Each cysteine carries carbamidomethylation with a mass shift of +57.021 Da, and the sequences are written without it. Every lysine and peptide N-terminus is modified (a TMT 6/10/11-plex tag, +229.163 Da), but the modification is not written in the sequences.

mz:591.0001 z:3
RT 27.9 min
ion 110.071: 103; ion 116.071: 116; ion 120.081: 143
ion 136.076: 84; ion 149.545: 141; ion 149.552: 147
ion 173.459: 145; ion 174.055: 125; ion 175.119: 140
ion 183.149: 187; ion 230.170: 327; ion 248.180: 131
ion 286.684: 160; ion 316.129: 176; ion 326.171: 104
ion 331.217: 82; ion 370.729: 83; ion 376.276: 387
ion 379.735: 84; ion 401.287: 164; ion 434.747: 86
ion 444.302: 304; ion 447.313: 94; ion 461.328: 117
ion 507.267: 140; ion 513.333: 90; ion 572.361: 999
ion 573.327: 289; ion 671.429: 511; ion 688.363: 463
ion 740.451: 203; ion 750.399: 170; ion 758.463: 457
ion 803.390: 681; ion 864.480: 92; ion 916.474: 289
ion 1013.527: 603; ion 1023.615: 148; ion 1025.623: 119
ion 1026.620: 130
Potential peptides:
- TLQVSPLDN[+0.9840]GDLIR (prob. 0.98)
Chemical formula: C74[13C]4H132N19[15N]O26; Precursor mass error: +3.3 ppm; Explained intensity: 61%; Backbone bonds with an ion: 10 of 13; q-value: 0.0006; Source protein: Tyrosine-protein phosphatase non-receptor type 6 (PTPN6, P29350); Organism: Homo sapiens; Observed mass: 1769.978 Da; Order not fixed by the main ion series: N9-D11
Peak labels:
ion 110.071: 103 none; ion 116.071: 116 none; ion 120.081: 143 none
ion 136.076: 84 none; ion 149.545: 141 none; ion 149.552: 147 none
ion 173.459: 145 none; ion 174.055: 125 none; ion 175.119: 140 y1
ion 183.149: 187 none; ion 230.170: 327 intact tag; ion 248.180: 131 none
ion 286.684: 160 none; ion 316.129: 176 none; ion 326.171: 104 int PLD
ion 331.217: 82 b1; ion 370.729: 83 none; ion 376.276: 387 none
ion 379.735: 84 none; ion 401.287: 164 y3; ion 434.747: 86 none
ion 444.302: 304 b2; ion 447.313: 94 none; ion 461.328: 117 none
ion 507.267: 140 y9(2+); ion 513.333: 90 none; ion 572.361: 999 b3
ion 573.327: 289 none; ion 671.429: 511 b4; ion 688.363: 463 y6
ion 740.451: 203 b5-H2O; ion 750.399: 170 none; ion 758.463: 457 b5
ion 803.390: 681 y7; ion 864.480: 92 none; ion 916.474: 289 y8
ion 1013.527: 603 y9; ion 1023.615: 148 none; ion 1025.623: 119 none
ion 1026.620: 130 none

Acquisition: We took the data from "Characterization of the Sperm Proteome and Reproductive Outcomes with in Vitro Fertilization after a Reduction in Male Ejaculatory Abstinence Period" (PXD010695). Sample source (organism): Homo sapiens. Sample conditions: material: sperm from semen; clinical group: normal. Digestion enzyme: trypsin. The spectra come from Orbitrap Fusion, and fragmentation was by HCD.